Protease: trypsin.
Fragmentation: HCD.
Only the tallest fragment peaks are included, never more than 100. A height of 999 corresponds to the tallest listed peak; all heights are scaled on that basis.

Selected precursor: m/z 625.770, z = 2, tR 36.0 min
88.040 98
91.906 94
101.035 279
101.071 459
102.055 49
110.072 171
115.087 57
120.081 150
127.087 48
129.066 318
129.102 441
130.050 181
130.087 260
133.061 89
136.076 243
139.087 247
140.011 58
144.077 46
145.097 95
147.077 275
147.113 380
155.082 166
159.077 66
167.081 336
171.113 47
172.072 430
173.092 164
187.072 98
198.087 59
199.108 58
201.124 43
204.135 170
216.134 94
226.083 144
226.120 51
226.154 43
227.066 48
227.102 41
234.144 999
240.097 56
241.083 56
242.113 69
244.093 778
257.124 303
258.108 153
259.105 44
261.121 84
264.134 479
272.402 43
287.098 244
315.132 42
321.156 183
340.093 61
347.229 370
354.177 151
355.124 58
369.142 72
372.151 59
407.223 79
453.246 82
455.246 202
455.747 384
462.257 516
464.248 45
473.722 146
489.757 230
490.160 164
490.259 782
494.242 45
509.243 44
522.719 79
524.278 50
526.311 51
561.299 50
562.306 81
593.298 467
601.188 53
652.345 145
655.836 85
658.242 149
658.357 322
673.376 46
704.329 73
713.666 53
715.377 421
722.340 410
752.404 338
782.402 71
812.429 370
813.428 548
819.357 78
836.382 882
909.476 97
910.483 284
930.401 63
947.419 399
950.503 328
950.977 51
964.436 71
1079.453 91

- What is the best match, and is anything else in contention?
  [Carbamyl]-GADQNEMDISK - near certain

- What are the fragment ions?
  y(1)+ at 147.113 | y(2)+ at 234.144 | y(3)+ at 347.229 | y(4)+ at 462.257 | y(5)+ at 593.298 | y(6)+ at 722.340 | y(7)+ at 836.382 | y(8)+ at 964.436 | b(1)+ at 101.035 | b(2)+ at 172.072 | b(3)+ at 287.098 | b(6)+ at 658.242 | y(1)-H2O+ at 129.102 | y(1)-NH3+ at 130.087 | y(2)-H2O+ at 216.134 | y(6)-H2O+ at 704.329 | y(7)-NH3+ at 819.357 | y(8)-NH3+ at 947.419 | y(8)-H2O++ at 473.722 | a(2)+ at 144.077 | a(3)+ at 259.105 | internal ADQ at 315.132 | internal QNE at 372.151 | internal NEMD at 490.160 | imm D at 88.040 | imm Q at 101.071 | imm E at 102.055

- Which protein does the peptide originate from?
  Nucleosome-remodeling factor subunit BPTF (BPTF, Q12830), residues 1106 to 1116.

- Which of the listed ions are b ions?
  b1, b2, b3 and b6.

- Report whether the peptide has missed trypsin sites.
  Missed cleavages: none.

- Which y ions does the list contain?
  y1, y2, y3, y4, y5, y6, y7 and y8.